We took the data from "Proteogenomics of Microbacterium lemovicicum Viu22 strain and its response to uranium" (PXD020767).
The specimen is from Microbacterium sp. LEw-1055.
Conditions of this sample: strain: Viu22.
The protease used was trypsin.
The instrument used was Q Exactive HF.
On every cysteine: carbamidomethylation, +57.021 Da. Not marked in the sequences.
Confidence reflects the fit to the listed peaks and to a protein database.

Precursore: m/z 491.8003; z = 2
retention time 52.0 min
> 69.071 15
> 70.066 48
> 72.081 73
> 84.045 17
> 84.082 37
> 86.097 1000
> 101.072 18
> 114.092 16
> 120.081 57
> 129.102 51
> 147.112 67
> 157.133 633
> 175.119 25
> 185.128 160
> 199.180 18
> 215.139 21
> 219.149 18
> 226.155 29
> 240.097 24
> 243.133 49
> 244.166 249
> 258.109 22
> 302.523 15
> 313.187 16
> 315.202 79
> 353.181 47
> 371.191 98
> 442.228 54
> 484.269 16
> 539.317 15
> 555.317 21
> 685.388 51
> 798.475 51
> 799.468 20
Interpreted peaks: immonium P = 70.066, immonium E-H2O = 84.045, immonium K-NH3 = 84.082, immonium L/I = 86.097, immonium Q = 101.072, y1-H2O = 129.102, y1 = 147.112, a2 = 157.133, b2 = 185.128, internal-IE-CO = 215.139, y2-H2O = 226.155, internal-EQ-H2O = 240.097, internal-IE = 243.133, y2 = 244.166, internal-EQ = 258.109, internal-QLA = 313.187, y3 = 315.202, internal-IEQ-H2O = 353.181, internal-IEQ = 371.191, internal-EQLA = 442.228, y5-NH3 = 539.317, b5 = 555.317, y6 = 685.388, y7 = 798.475
Putative peptide: AIIEQLAPK (prob. 99%)
Elemental formula: C45H79N11O13
Precursor mass error: +0.2 ppm
Matched intensity: 91%
Cleavages seen: 6 of 8
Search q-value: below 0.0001
Precursor neutral mass: 981.586 Da